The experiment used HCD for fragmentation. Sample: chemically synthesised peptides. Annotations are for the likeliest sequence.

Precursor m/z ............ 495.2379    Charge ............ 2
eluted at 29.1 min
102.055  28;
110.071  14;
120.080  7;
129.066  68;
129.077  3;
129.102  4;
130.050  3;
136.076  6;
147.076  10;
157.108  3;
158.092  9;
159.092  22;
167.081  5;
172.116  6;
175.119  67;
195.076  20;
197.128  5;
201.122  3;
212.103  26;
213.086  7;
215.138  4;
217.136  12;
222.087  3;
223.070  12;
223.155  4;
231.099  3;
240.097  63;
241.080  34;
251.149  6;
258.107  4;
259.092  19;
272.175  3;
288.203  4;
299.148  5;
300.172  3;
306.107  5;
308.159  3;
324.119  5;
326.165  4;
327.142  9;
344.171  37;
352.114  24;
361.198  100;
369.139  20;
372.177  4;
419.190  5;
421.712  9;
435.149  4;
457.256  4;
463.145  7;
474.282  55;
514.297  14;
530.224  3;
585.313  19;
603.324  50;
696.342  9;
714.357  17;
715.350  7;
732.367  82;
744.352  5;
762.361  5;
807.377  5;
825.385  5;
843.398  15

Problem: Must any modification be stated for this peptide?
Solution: No, none.

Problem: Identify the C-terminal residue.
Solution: Arginine, symbol R.

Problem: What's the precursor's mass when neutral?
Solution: The expression (m/z − 1.00728) × 2 evaluates to 988.461 Da.

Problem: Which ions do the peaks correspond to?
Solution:
| m/z | ion |
|---|---|
| 175.12 | y1 |
| 361.20 | y2 |
| 474.28 | y3 |
| 603.32 | y4 |
| 732.37 | y5 |
| 258.11 | b2 |
| 157.11 | y1-H2O |
| 158.09 | y1-NH3 |
| 344.17 | y2-NH3 |
| 457.26 | y3-NH3 |
| 585.31 | y4-H2O |
| 714.36 | y5-H2O |
| 843.40 | y6-NH3 |
| 421.71 | y6-H2O++ |
| 240.10 | b2-H2O |
| 241.08 | b2-NH3 |
| 369.14 | b3-H2O |
| 102.06 | a1 |
| 231.10 | internal EE-CO |
| 259.09 | internal EE |
| 272.18 | internal IW-CO |
| 300.17 | internal IW |
| 372.18 | internal EEI |
| 159.09 | immonium W |

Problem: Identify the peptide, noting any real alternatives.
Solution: {"EQEEIWR": "99%"}

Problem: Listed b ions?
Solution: b2.

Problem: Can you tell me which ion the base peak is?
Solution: Identity of m/z 361.198: y2 - the last 2 residues (WR), charge 1+.